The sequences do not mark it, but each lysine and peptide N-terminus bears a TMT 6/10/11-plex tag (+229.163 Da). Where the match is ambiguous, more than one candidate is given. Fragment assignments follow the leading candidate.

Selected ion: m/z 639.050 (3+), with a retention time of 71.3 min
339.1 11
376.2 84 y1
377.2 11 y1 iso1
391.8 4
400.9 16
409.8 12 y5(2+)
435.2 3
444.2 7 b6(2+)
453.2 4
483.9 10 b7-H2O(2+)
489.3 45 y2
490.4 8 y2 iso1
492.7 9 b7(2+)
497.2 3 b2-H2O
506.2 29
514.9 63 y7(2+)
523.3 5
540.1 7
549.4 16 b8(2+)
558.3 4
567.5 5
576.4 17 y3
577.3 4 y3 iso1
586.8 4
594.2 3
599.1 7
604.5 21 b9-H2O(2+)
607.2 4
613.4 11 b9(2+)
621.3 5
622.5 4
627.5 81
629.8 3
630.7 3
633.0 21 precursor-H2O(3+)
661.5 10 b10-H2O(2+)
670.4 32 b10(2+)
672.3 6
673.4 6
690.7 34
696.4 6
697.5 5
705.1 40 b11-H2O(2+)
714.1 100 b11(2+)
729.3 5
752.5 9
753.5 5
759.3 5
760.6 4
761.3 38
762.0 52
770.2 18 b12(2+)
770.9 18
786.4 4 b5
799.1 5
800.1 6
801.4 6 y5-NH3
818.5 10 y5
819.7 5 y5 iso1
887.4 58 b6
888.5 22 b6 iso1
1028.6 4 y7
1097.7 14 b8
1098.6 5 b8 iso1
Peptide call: WVLTGTPIQNSLK 99%
Elemental formula: C83[13C]8H149N19[15N]2O23 | Calculated mass: 1914.1344 Da | Bonds covered: 8 of 12 | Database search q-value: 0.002 | Protein's organism: Homo sapiens | Stretches of unproven order: W1-G5

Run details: Taxonomy: Homo sapiens. The study introduces iDAPT, a combined transposase/peroxidase method that tags DNA and proteins at accessible chromatin, and uses iDAPT-MS to identify proteins bound to open chromatin. It was applied to human leukemia cell lines, including granulocytic differentiation of acute promyelocytic leukemia cells. Conditions are multiplexed by TMT labelling within each run. Experimental condition: material: nuclear lysate; extract: streptavidin enrichment of biotin-tagged chromatin proteins. Protein cleavage by trypsin. Instrument = LTQ Orbitrap; fragmentation = CID. Low-resolution MS/MS; allow 0.5 m/z on fragment masses.